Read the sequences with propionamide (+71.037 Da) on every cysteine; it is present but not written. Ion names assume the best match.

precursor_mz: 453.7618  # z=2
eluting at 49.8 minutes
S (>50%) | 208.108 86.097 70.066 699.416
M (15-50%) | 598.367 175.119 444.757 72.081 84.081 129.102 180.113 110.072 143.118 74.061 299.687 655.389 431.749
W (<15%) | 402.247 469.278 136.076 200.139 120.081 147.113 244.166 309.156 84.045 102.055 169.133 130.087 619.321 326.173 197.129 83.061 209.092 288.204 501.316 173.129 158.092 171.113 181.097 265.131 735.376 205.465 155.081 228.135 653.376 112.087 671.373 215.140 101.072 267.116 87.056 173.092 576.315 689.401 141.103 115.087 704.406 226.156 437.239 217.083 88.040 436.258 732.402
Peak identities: none
Likeliest peptide: none found

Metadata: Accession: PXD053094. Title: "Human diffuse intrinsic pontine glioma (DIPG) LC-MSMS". In terms of species, the sample is from Homo sapiens. Enzyme used for proteolysis: trypsin. Instrument and fragmentation method: Q Exactive HF, HCD.